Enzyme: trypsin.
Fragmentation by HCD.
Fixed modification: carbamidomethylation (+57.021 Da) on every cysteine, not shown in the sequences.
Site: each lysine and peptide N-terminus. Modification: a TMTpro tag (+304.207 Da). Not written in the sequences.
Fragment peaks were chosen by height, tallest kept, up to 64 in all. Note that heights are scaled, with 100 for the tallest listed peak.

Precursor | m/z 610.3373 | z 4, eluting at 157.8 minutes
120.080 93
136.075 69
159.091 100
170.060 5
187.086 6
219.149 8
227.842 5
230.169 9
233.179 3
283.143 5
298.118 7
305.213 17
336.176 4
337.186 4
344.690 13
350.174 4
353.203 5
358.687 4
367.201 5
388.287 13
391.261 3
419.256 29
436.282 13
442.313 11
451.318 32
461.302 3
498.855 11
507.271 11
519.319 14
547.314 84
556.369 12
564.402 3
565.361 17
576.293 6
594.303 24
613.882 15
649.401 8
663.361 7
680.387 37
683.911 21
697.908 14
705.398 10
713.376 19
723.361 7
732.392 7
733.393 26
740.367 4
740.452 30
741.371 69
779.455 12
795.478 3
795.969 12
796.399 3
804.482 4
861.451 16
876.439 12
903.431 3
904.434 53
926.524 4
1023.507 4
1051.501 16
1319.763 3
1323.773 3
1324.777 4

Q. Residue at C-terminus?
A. Lysine (K)

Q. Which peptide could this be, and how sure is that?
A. {"NQWQLS(ph)ADDLKK": 0.99}

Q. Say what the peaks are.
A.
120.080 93 ?
136.075 69 ?
159.091 100 immonium W
170.060 5 ?
187.086 6 ?
219.149 8 ?
227.842 5 ?
230.169 9 ?
233.179 3 ?
283.143 5 ?
298.118 7 ?
305.213 17 intact tag
336.176 4 ?
337.186 4 ?
344.690 13 ?
350.174 4 ?
353.203 5 ?
358.687 4 ?
367.201 5 ?
388.287 13 ?
391.261 3 a1+
419.256 29 b1+
436.282 13 ?
442.313 11 y2++
451.318 32 y1+
461.302 3 ?
498.855 11 y3++
507.271 11 ?
519.319 14 a2+
547.314 84 b2+
556.369 12 y4++
564.402 3 ?
565.361 17 ?
576.293 6 ?
594.303 24 ?
613.882 15 y5++
649.401 8 y6++
663.361 7 ?
680.387 37 ?
683.911 21 y7-H3PO4++
697.908 14 ?
705.398 10 a3+
713.376 19 ?
723.361 7 ?
732.392 7 ?
733.393 26 b3+
740.367 4 ?
740.452 30 y8-H3PO4++
741.371 69 ?
779.455 12 ?
795.478 3 ?
795.969 12 ?
796.399 3 ?
804.482 4 y9-H3PO4++
861.451 16 b4+
876.439 12 ?
903.431 3 ?
904.434 53 ?
926.524 4 ?
1023.507 4 ?
1051.501 16 ?
1319.763 3 ?
1323.773 3 ?
1324.777 4 ?

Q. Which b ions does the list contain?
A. b1, b2, b3 and b4.

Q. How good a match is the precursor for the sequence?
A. Referenced to the computed m/z of 610.3370, the error is +0.5 ppm.

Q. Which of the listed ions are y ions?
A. y1, y2, y3, y4, y5 and y6.